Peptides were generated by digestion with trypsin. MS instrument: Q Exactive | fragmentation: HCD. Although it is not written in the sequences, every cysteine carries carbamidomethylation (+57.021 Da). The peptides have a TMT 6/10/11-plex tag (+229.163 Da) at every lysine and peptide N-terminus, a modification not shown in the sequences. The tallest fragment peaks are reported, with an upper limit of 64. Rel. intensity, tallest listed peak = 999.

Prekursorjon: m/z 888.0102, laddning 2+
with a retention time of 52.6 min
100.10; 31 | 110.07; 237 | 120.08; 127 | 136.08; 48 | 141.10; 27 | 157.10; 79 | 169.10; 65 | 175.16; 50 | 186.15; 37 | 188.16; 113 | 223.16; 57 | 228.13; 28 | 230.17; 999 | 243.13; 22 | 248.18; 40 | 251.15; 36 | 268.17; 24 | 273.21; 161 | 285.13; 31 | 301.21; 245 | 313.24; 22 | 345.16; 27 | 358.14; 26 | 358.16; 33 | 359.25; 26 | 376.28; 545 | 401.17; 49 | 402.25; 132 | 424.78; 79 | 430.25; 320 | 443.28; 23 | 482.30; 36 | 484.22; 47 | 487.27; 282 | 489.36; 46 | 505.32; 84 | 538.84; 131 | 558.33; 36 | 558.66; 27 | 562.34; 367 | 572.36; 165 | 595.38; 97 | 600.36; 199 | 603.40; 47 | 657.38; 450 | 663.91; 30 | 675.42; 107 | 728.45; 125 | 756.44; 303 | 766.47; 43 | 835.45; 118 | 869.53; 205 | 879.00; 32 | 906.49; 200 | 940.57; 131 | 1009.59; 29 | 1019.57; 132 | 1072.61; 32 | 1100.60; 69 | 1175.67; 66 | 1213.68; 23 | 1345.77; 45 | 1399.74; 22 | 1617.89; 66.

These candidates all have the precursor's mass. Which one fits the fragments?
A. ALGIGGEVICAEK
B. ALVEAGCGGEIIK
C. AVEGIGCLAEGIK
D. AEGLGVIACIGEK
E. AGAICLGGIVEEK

It is D, AEGLGVIACIGEK. Per candidate, the matched b and y ions number 4 for A, 4 for B, 8 for C, 20 for D and 4 for E.

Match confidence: almost certain
Annotation: 157.10: int(GV), 228.13: int(GLG), 230.17: cleaved tag, 273.21: a1, 301.21: b1, 345.16: int(IAC), 359.25: y1-17, 376.28: y1, 402.25: a2, 430.25: b2, 487.27: b3, 505.32: y2, 562.34: y3, 572.36: a4, 600.36: b4, 657.38: b5, 675.42: y4, 728.45: a6, 756.44: b6, 835.45: y5, 869.53: b7, 879.00: parent-18(2+), 906.49: y6, 940.57: b8, 1019.57: y7, 1072.61: a9, 1100.60: b9, 1175.67: y9, 1213.68: b10, 1345.77: y11, 1399.74: b12